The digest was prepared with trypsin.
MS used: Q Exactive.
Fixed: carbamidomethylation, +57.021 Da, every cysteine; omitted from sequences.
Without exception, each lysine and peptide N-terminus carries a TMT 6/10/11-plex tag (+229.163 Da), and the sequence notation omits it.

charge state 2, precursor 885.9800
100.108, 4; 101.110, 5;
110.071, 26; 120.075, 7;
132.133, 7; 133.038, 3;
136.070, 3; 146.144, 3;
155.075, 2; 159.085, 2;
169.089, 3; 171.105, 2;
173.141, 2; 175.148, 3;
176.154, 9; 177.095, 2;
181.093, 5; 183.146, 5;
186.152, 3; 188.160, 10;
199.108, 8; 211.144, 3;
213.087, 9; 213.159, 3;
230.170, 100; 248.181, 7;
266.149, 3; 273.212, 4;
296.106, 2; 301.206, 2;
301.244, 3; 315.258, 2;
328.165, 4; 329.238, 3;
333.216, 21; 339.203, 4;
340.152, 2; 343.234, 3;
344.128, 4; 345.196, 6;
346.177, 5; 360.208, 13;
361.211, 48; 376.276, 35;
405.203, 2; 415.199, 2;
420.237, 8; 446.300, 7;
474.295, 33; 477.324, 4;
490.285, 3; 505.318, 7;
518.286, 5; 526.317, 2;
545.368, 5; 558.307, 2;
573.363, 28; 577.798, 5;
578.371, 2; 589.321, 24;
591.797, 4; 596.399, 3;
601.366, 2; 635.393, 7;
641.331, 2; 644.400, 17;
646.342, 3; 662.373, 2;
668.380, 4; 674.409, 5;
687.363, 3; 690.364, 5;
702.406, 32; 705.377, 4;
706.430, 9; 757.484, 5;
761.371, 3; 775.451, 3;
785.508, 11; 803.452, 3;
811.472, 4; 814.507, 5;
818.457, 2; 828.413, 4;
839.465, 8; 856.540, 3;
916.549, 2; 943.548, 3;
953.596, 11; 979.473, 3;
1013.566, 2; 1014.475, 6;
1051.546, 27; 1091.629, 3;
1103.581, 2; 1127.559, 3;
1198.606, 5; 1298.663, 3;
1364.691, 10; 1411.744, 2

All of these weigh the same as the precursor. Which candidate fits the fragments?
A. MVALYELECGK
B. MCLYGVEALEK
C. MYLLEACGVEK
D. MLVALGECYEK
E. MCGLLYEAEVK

D
Matching b and y ions: 4 for A, 3 for B, 3 for C, 15 for D and 2 for E.

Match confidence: 0.99
Fragment annotation: cleaved tag at 230.170 | a1 at 333.216 | b1 at 361.211 | y1 at 376.276 | a2 at 446.300 | b2 at 474.295 | y2 at 505.318 | a3 at 545.368 | b3 at 573.363 | b4 at 644.400 | y3 at 668.380 | b5 at 757.484 | b6 at 814.507 | y4 at 828.413 | b7 at 943.548 | y6 at 1014.475 | b8 at 1103.581 | y7 at 1127.559 | y8 at 1198.606